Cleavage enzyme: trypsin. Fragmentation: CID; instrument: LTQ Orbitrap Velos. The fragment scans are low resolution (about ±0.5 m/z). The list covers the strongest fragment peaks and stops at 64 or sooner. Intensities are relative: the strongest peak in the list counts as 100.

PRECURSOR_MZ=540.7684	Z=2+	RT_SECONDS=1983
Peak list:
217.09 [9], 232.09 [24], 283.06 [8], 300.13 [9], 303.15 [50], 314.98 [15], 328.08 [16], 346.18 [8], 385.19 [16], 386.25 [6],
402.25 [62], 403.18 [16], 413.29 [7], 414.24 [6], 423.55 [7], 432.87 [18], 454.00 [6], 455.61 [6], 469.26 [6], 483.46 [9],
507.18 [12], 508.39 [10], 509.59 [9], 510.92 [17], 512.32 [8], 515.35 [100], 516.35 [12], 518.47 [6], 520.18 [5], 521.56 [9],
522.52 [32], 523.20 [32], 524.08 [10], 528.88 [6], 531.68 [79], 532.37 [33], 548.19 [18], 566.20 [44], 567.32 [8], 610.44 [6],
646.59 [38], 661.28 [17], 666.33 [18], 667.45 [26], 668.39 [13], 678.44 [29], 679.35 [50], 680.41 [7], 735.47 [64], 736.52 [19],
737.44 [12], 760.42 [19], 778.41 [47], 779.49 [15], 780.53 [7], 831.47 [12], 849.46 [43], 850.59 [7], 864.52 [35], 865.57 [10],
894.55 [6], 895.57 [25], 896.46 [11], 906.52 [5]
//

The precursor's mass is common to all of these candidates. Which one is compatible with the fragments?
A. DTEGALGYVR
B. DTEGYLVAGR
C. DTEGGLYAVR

(B)
For the b and y ions, the match counts are 9 for A, 16 for B and 11 for C.

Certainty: 0.99
Annotated peaks:
ion	m/z
b2	217.09
y2	232.09
y3	303.15
b3-H2O	328.08
b3	346.18
b4-H2O	385.19
y4	402.25
b4	403.18
y8++	432.87
y9++	483.46
y5	515.35
y5 isotope	516.35
parent-H2O++	531.68
b5-H2O	548.19
b5	566.20
b5 isotope	567.32
b6-H2O	661.28
y6	678.44
b6	679.35
b6 isotope	680.41
y7	735.47
y7 isotope	736.52
b7-H2O	760.42
b7	778.41
b7 isotope	779.49
b8-H2O	831.47
b8	849.46
b8 isotope	850.59
y8	864.52
y8 isotope	865.57
b9	906.52